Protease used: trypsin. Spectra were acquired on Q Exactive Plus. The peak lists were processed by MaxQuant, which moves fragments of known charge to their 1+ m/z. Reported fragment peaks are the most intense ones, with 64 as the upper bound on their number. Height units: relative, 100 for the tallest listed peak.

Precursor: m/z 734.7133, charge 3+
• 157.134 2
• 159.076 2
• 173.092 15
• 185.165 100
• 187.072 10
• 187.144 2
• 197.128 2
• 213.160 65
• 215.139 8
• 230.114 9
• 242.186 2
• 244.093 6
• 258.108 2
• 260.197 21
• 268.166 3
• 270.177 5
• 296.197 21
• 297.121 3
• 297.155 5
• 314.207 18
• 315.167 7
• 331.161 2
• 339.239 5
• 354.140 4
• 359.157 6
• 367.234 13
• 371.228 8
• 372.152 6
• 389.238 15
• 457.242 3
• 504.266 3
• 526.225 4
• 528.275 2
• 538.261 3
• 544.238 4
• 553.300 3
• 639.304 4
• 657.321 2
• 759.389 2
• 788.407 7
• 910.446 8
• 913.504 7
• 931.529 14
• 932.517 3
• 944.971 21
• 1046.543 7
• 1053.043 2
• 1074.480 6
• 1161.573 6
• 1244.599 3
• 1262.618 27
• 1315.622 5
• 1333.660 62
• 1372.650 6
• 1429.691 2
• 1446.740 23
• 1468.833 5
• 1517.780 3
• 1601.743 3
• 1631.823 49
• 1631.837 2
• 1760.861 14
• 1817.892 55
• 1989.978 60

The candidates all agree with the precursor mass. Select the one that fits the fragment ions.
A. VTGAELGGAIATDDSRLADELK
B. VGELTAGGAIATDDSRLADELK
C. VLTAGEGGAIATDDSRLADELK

Option C. How many b and y ions match? 12 for A, 12 for B and 18 for C.

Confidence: 0.99
Interpreted peaks: 159.076 internal GE-28, 173.092 internal TA, 185.165 a2, 187.072 internal GE, 187.144 internal LT-28, 197.128 internal LT-18, 213.160 b2, 215.139 internal LT, 230.114 internal TAG, 242.186 y2-18, 244.093 internal GEG, 258.108 internal AGE, 260.197 y2, 296.197 b3-18, 314.207 b3, 359.157 internal TAGE, 367.234 b4-18, 371.228 y3-18, 389.238 y3, 504.266 y4, 553.300 b6-18, 759.389 y14^2, 913.504 y8-18, 931.529 y8, 944.971 y19^2, 1046.543 y9, 1161.573 y10, 1244.599 y11-18, 1262.618 y11, 1333.660 y12, 1446.740 y13, 1517.780 y14, 1631.823 y16, 1760.861 y17, 1817.892 y18, 1989.978 y20